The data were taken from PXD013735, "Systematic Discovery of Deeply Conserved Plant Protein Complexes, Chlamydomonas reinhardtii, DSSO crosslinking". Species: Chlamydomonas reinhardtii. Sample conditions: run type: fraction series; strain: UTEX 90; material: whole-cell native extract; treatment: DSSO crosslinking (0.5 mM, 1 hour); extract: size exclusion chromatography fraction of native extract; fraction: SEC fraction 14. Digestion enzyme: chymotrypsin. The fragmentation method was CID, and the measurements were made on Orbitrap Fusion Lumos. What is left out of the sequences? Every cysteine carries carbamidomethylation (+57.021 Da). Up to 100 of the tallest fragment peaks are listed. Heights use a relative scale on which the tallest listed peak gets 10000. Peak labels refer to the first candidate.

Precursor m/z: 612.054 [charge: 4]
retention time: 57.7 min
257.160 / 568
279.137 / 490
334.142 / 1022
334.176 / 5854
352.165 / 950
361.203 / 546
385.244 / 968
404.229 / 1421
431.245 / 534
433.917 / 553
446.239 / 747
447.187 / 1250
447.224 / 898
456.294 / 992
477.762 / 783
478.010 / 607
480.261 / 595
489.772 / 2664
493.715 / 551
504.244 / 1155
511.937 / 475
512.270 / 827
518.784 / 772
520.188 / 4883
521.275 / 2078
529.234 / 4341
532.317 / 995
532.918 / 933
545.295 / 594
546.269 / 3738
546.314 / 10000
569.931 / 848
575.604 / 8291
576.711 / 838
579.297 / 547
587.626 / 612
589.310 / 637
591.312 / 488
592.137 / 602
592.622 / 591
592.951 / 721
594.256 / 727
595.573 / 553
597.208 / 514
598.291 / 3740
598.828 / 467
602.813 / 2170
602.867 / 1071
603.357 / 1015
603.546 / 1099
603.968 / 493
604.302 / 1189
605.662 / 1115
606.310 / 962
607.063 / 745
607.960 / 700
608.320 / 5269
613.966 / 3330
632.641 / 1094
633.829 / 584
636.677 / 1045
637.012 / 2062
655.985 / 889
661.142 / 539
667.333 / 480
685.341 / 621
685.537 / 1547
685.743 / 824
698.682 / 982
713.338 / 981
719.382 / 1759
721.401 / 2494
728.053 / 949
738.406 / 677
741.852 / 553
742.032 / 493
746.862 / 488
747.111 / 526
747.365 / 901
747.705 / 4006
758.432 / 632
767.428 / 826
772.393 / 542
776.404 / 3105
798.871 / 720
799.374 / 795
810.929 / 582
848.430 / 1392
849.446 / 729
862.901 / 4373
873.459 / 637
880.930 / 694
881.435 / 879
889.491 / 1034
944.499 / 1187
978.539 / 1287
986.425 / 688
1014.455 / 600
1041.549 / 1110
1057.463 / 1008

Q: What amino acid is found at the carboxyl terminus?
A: W (tryptophan).

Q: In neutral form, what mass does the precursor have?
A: Mass (neutral) 2444.187 Da, computed as (m/z − 1.00728) × 4.

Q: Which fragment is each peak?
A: y2 = 352.165 | y3 = 480.261 | y5 = 608.320 | y6 = 721.401 | y6++ = 361.203 | b4 = 546.269 | b8++ = 512.270 | b12++ = 713.338 | b13++ = 741.852 | b14++ = 798.871 | b14+++ = 532.918 | b15++ = 862.901 | b15+++ = 575.604 | b18+++ = 655.985 | b19+++ = 698.682 | b20+++ = 747.705 | int(GAK) = 257.160 | int(GAKF) = 404.229 | b14++ iso1 = 799.374

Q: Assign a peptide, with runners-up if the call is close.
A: M[Oxidation]REIVHIQGGQCGNQIGAKFW (prob. 99%)

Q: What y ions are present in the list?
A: y2, y3, y5 and y6.

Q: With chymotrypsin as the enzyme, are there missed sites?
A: The missed-cleavage count is 1, with no cut after F20.

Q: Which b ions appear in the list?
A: b4, b8, b12, b13, b14, b15, b18, b19 and b20.